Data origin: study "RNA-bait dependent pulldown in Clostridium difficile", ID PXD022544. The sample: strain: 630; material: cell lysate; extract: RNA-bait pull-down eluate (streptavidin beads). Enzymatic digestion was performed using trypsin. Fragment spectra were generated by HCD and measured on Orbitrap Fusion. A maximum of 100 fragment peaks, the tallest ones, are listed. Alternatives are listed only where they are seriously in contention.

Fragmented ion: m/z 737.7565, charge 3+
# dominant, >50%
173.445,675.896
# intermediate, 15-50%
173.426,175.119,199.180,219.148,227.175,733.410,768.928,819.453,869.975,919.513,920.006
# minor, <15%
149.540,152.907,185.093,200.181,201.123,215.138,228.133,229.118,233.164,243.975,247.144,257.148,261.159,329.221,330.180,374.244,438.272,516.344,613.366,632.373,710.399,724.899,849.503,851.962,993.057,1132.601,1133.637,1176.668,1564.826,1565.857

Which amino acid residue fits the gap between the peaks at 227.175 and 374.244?
Between the peaks lies a gap of 147.069, matching phenylalanine (F), for which the residue mass is 147.068.

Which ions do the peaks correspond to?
{"175.119": "y1", "613.366": "y5", "675.896": "y12++", "733.410": "y13++", "768.928": "y14++", "819.453": "y15++", "869.975": "y16++", "919.513": "y17++", "227.175": "b2", "374.244": "b3", "1133.637": "y10-NH3", "724.899": "y13-NH3++", "199.180": "a2", "201.123": "internal-VT", "219.148": "internal-FV-CO", "228.133": "internal-NI", "229.118": "internal-LD", "233.164": "internal-LF-CO", "247.144": "internal-FV", "261.159": "internal-LF", "200.181": "a2 isotope", "920.006": "y17++ isotope"}

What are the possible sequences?
ILFVTTAN[Deamidated]SLGNIPRPLLDR (secure)

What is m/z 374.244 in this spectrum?
That's b3 at m/z 374.244, in other words the first 3 residues (ILF), charge 1+.

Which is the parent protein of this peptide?
Lon protease (lon, Q180E4), residues 472 to 491.